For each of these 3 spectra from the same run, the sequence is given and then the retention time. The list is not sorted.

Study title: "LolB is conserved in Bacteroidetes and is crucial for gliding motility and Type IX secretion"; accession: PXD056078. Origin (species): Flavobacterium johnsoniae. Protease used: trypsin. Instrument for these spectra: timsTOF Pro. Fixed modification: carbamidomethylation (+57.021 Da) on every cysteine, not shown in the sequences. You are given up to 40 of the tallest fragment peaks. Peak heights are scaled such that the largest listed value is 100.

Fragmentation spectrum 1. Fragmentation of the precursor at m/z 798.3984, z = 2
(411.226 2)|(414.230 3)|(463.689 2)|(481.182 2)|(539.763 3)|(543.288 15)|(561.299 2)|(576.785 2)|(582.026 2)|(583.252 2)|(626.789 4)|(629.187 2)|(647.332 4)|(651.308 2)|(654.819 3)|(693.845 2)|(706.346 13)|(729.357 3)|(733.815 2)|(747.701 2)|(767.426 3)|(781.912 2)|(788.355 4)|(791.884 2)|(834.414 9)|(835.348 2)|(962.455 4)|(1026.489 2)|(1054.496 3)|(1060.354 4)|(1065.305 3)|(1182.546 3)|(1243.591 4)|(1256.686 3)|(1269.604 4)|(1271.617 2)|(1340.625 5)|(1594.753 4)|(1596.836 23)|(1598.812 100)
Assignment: ALAASGYQQYPDGVR, secure, 99%
Interpreted peaks:
543.288: y5+
706.346: y6+
834.414: y7+
1340.625: y12+
626.789: y11-NH3++
962.455: y8+
1269.604: y11+
1182.546: y10+
414.230: b5+
583.252: int(YQQY)
Eluted at 25.6 min

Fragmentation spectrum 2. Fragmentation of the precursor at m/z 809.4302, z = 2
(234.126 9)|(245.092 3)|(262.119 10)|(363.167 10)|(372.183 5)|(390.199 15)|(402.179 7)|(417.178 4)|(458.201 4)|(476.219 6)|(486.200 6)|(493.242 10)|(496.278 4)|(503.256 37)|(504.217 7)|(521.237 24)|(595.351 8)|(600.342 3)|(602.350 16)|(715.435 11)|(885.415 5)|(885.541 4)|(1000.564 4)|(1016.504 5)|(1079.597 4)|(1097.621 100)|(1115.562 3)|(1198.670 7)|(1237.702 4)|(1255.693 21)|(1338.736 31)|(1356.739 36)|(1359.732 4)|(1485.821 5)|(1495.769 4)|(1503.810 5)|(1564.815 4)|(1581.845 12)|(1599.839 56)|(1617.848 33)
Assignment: NFTGTPDGLIVIENK, secure, 99%
Interpreted peaks:
1097.621: y10+
1356.739: y13+
1617.848: parent+
1338.736: y13-H2O+
521.237: b5+
1255.693: y12+
602.350: y5+
390.199: y3+
715.435: y6+
363.167: b3+
262.119: b2+
493.242: a5+
234.126: a2+
1198.670: y11+
402.179: b4-H2O+
1503.810: y14+
1016.504: b10+
885.415: b9-H2O+
1000.564: y9+
496.278: int(PDGLI)
885.541: y8+
245.092: b2-NH3+
Eluted at 41.2 min

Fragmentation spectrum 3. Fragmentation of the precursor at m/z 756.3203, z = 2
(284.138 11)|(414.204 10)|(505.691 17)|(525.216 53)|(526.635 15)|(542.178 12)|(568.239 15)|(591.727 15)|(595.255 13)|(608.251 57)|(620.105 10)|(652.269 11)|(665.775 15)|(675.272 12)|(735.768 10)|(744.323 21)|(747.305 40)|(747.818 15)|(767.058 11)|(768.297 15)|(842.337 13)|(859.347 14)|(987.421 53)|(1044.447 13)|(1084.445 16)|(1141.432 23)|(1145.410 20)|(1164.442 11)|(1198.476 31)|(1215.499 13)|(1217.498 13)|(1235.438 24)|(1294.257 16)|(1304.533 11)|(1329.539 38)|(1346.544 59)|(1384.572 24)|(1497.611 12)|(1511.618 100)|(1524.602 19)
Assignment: QREDNTN[+0.9840]QGGGGMF, probable, 95%
Interpreted peaks:
1511.618: parent+
1346.544: b13+
608.251: b12++
525.216: y6+
987.421: b8+
747.305: parent-H2O++
1329.539: b13-NH3+
1198.476: b12-NH3+
1141.432: b11-NH3+
744.323: b6+
1084.445: b10-NH3+
768.297: y8+
859.347: b7+
1044.447: b9+
1215.499: b12+
842.337: b7-NH3+
414.204: b3+
Eluted at 22.0 min